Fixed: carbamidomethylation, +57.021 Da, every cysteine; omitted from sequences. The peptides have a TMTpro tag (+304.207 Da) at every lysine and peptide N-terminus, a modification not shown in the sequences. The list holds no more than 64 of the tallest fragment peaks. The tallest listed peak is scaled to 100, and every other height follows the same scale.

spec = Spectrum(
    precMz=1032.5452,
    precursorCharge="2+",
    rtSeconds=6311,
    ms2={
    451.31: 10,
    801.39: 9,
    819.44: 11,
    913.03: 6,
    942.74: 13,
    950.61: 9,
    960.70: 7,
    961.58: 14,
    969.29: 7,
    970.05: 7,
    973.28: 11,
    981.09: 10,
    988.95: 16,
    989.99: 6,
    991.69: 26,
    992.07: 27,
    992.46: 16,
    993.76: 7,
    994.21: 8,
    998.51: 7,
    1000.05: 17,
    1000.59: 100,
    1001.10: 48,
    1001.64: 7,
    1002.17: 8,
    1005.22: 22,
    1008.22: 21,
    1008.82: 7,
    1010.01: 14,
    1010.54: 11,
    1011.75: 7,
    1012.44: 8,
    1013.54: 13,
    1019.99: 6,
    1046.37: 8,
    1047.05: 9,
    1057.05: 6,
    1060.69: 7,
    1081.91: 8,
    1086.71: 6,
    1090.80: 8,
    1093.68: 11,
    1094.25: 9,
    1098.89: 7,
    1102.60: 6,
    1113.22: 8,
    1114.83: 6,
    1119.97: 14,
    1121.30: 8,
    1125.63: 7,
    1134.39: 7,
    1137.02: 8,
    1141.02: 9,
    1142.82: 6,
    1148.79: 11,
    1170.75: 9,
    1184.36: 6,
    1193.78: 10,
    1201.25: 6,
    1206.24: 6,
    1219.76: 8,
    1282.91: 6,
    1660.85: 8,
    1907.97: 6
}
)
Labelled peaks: 1660.85 (y(14)+), 819.44 (b(5)+), 801.39 (b(5)-H2O+), 1193.78 (b(8)-H2O+)
Sequences that fit:
1. VVNSDYTQFALM[Oxidation]LSR [0.60]
2. anything else [0.40]
Observed mass: 2063.076 Da

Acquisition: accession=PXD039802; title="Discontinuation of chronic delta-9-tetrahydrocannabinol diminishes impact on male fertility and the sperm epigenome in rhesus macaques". Sample from Macaca mulatta. Adult male rhesus macaques consumed daily THC edibles with stepwise dose increases, then stopped THC; each animal served as its own control. Seminal fluid was sampled before THC, at moderate and heavy THC doses, and after discontinuation, and compared by TMT quantitative proteomics. Experimental condition: run type: fraction series; material: seminal fluid; mixed conditions: pre-THC, moderate THC, heavy THC and post-discontinuation samples plus pooled reference. Protease: trypsin. Acquisition instrument: Orbitrap Fusion. MS2 resolution: low (0.5 m/z tolerance).